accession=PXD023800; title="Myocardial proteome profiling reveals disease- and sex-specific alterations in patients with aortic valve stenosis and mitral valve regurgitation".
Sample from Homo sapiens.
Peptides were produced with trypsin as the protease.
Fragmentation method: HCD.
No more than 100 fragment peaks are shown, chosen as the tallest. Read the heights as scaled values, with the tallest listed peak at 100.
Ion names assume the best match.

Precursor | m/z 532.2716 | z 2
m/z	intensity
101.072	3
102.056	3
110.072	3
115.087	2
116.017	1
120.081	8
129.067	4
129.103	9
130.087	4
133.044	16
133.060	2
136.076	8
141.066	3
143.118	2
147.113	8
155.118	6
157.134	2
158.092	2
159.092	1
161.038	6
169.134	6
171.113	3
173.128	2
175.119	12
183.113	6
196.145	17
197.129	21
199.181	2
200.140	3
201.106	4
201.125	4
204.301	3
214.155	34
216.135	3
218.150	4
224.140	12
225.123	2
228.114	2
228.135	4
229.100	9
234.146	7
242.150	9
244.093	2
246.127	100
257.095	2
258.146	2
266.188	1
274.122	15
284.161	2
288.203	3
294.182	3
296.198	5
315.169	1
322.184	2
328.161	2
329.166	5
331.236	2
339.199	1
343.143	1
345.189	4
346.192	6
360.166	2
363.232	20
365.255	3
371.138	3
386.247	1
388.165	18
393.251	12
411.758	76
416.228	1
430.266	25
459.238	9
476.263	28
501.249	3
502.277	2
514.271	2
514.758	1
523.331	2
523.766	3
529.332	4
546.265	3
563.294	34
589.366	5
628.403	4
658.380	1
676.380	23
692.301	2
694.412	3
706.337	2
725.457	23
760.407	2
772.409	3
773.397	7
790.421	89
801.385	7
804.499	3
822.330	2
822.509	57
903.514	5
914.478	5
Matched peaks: 120.081 = imm(F), 133.044 = a1, 158.092 = y1-17, 173.128 = int. LS-28, 175.119 = y1, 183.113 = int. LS-18, 200.140 = int. IN-28, 201.125 = int. LS, 228.135 = int. IN, 246.127 = a2, 274.122 = b2, 315.169 = int. NLS, 322.184 = y2, 360.166 = a3, 371.138 = b3-17, 388.165 = b3, 459.238 = y4-17, 476.263 = y4, 501.249 = b4, 546.265 = y5-17, 563.294 = y5, 676.380 = y6, 772.409 = y7-18, 773.397 = y7-17, 790.421 = y7, 903.514 = y8
Peptide: C[+57.0215]INLSPGFR [high]
PTMs: carbamidomethylation on C1
Chemical formula: C46H74N14O13S
Monoisotopic mass: 1062.5280 Da
Error: +0.6 ppm
Explained intensity: 44%
Backbone bonds with an ion: 7 of 8
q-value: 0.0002
Protein: Thrombospondin-4 (THBS4, P35443)
Organism: Homo sapiens
Peptide ends: one end was not made by the enzyme